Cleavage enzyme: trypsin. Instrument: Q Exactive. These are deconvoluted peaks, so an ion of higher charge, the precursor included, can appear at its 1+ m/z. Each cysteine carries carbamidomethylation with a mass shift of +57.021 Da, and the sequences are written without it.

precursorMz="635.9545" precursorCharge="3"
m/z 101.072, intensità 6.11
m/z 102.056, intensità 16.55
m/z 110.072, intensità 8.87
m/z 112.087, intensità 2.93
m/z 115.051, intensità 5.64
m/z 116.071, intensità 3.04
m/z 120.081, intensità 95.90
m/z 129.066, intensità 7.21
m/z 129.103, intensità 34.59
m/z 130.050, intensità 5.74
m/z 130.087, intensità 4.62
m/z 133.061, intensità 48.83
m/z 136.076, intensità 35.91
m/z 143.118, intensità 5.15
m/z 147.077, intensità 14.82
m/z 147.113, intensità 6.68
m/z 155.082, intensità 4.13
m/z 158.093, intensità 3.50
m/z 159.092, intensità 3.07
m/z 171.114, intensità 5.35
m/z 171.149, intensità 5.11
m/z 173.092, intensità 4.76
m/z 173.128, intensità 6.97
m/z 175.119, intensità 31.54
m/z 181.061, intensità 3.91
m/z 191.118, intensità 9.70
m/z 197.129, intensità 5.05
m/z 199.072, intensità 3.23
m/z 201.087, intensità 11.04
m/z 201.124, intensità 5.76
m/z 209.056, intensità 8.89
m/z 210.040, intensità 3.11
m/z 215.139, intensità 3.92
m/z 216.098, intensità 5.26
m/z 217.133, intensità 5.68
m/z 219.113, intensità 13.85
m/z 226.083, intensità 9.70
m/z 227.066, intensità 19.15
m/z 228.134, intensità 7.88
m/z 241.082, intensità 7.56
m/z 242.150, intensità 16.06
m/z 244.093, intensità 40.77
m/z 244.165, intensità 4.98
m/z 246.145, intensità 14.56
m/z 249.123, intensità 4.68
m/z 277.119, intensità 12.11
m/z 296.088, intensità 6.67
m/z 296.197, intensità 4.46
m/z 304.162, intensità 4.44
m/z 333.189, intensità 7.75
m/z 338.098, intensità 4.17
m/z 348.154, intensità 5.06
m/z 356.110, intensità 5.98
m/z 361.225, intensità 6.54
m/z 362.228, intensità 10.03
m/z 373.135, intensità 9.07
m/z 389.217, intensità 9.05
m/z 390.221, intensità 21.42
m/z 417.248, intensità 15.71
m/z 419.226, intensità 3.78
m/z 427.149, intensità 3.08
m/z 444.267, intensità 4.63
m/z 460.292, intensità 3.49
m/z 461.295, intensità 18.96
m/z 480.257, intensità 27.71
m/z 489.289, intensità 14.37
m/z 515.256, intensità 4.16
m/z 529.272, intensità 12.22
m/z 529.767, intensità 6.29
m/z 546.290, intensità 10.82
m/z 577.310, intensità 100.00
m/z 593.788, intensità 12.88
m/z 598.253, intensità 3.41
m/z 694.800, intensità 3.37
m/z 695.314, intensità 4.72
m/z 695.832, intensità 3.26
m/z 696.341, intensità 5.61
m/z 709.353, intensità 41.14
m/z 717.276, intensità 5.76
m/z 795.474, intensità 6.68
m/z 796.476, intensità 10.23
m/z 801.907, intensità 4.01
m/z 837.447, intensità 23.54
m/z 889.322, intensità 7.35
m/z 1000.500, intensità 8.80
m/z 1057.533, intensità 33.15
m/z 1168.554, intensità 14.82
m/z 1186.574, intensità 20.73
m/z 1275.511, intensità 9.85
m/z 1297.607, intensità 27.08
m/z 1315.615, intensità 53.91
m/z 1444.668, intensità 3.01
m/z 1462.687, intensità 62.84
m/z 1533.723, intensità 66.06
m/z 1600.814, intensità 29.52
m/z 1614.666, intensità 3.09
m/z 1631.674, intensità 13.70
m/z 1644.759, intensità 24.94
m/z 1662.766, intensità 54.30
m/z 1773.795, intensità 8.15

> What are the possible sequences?
DQEAFEEGYKYELER
Certainty: 0.99

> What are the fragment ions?
101.072 immonium Q, 102.056 immonium E, 112.087 immonium R-NH3, 120.081 immonium F, 136.076 immonium Y, 158.093 y_1-NH3, 173.092 EA-CO internal, 175.119 y_1, 191.118 AF-CO internal, 201.087 EA internal, 216.098 a_2, 219.113 AF internal, 226.083 b_2-H2O, 227.066 b_2-NH3, 244.093 b_2, 249.123 FE-CO internal, 277.119 FE internal, 304.162 y_2, 348.154 EAF internal, 356.110 b_3-NH3, 373.135 b_3, 417.248 y_3, 419.226 y_6(2+), 427.149 b_4-NH3, 529.272 y_8(2+), 546.290 y_4, 593.788 y_9(2+), 709.353 y_5, 837.447 y_6, 889.322 b_8-NH3, 1057.533 y_8, 1168.554 y_9-H2O, 1186.574 y_9, 1297.607 y_10-H2O, 1315.615 y_10, 1444.668 y_11-H2O, 1462.687 y_11, 1533.723 y_12, 1644.759 y_13-H2O, 1662.766 y_13, 1773.795 y_14-NH3

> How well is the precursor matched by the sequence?
By calculation the m/z is 635.9549, which means an error of -0.6 ppm.